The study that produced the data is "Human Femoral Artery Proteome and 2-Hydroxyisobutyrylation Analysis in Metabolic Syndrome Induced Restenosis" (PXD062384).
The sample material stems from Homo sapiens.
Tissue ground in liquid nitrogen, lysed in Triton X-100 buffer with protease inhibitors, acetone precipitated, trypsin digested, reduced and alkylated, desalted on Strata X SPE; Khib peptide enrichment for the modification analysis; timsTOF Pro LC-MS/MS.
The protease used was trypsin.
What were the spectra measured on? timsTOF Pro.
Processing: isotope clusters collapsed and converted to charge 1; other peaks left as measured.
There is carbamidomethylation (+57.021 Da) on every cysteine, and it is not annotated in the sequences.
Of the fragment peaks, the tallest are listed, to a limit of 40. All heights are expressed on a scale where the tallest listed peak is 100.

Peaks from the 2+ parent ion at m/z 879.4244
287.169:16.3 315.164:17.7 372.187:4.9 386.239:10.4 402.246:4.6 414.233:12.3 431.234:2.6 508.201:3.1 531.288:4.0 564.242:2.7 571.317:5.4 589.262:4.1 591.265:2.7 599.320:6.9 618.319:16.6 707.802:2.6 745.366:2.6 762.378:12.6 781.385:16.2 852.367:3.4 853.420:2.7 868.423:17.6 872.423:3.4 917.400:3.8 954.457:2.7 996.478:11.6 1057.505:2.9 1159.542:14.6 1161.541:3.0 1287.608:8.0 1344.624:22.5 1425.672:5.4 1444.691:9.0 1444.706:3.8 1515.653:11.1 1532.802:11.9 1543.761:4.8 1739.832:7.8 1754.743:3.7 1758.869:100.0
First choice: GSAVVGQYQSYSEQVR
Reliability: 99%
Other candidates: none close
Molecular formula: C75H116N22O27 | Monoisotopic mass: 1756.8380 Da | Precursor mass error: -2.1 ppm | Cleavages seen: 10 of 15 | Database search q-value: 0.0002 | From protein: GDH/6PGL endoplasmic bifunctional protein (H6PD, O95479) | Location: 306-321 | Species: Homo sapiens | Order not fixed by the main ion series: G1-V4, Q14-R16
Annotated peaks:
287.169:16.3 [a4] 315.164:17.7 [b4] 372.187:4.9 [?] 386.239:10.4 [a5] 402.246:4.6 [y3] 414.233:12.3 [b5] 431.234:2.6 [?] 508.201:3.1 [int(YSEQ)] 531.288:4.0 [y4] 564.242:2.7 [?] 571.317:5.4 [a7] 589.262:4.1 [?] 591.265:2.7 [?] 599.320:6.9 [b7] 618.319:16.6 [y5] 707.802:2.6 [?] 745.366:2.6 [b8-NH3] 762.378:12.6 [b8] 781.385:16.2 [y6] 852.367:3.4 [?] 853.420:2.7 [?] 868.423:17.6 [y7] 872.423:3.4 [b9-H2O] 917.400:3.8 [?] 954.457:2.7 [?] 996.478:11.6 [y8] 1057.505:2.9 [?] 1159.542:14.6 [y9] 1161.541:3.0 [?] 1287.608:8.0 [y10] 1344.624:22.5 [y11] 1425.672:5.4 [y12-H2O] 1444.691:9.0 [?] 1444.706:3.8 [?] 1515.653:11.1 [?] 1532.802:11.9 [?] 1543.761:4.8 [?] 1739.832:7.8 [?] 1754.743:3.7 [?] 1758.869:100.0 [?]